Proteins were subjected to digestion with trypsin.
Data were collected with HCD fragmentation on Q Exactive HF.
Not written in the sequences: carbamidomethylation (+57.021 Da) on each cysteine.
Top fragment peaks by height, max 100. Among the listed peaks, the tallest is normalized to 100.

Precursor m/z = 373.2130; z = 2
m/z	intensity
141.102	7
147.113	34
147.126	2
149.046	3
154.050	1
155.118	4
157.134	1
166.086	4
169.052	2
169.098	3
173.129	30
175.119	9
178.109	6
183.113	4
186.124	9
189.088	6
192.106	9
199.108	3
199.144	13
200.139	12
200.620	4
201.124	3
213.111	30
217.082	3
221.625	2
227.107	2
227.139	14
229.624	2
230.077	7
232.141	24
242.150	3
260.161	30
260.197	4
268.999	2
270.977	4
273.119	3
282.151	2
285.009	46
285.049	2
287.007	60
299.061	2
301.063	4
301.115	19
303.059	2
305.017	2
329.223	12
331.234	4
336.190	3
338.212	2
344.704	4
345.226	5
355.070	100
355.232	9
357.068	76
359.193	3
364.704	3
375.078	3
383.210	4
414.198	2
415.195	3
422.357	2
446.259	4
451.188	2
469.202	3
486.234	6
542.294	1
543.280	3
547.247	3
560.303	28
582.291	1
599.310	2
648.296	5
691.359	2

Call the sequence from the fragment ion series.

For precursor m/z 373.2130 and charge 2+: neutral mass 744.411 Da.

Starting from water plus a proton (19.018), the y series reads from the C-terminus:
y1 147.113: +128.095 = K
y2 260.197: +113.084 = L/I
y3 331.234: +71.037 = A
y4 446.259: +115.025 = D
y5 560.303: +114.044 = N
From the final y ion to the whole peptide (MH+): 185.12 = a mass that would fit G + K

b ladder, starting at 1.007 for a proton, read from the N-terminus:
b2 186.124: +185.117 = a mass that would fit G + K
b4 415.195: +229.071 = a mass that would fit D + N
b5 486.234: +71.039 = A
b6 599.310: +113.076 = L/I
The gap from the last b ion to the whole peptide (MH+, less water) is 128.10, which corresponds to K

Putting the steps together: (185.117 Da)NDALK. This is not a full sequence. L is written for L/I.

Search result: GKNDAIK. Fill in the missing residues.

GK accounts for the 185.117 gap (calc. 185.116).
The whole peptide comes to 744.413 Da, against 744.411 measured.

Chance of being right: 99%
Marked peaks: y1 = 147.113 | b2-NH3 = 169.098 | b2 = 186.124 | y2 = 260.197 | y3 = 331.234 | y6-NH3++ = 336.190 | y6++ = 344.704 | precursor-NH3++ = 364.704 | b4 = 415.195 | y4 = 446.259 | b5-NH3 = 469.202 | b5 = 486.234 | y5-H2O = 542.294 | y5-NH3 = 543.280 | y5 = 560.303 | b6-NH3 = 582.291 | b6 = 599.310